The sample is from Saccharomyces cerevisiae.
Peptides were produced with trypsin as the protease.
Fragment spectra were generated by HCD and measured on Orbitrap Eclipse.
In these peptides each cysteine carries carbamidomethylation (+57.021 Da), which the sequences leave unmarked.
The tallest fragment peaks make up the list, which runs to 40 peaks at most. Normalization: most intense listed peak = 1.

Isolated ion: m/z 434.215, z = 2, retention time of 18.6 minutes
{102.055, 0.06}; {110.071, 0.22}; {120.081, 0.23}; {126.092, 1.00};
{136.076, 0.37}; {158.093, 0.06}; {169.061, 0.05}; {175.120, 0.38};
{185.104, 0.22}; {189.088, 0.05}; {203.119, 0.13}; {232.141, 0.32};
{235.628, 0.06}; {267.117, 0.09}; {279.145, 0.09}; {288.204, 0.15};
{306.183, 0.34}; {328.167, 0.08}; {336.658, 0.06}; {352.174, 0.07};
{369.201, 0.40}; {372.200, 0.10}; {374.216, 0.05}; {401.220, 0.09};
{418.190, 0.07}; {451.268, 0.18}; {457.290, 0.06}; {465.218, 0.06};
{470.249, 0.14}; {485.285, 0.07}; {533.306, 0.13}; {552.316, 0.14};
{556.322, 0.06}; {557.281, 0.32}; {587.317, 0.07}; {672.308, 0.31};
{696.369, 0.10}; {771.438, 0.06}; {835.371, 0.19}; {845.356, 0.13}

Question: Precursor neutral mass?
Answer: 866.415 Da, found by subtracting 1.00728 from the m/z and multiplying the difference by 2.

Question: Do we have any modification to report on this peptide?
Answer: No reportable modification.

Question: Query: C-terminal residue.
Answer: That is arginine (R).

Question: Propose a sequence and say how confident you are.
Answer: {"EGETYIR": 0.99}

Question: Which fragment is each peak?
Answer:
a1	102.055
immonium Y	136.076
y1-NH3	158.093
b2-H2O	169.061
y1	175.120
y2	288.204
y3	451.268
y4	552.316

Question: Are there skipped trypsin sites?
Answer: None present.

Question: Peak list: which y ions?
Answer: y1, y2, y3 and y4.

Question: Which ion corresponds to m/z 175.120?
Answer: The ion observed at m/z 175.120 is y1. It represents the last residue (R), charge 1+.

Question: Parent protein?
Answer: Kynureninase (BNA5, Q05979), residues 169 to 175.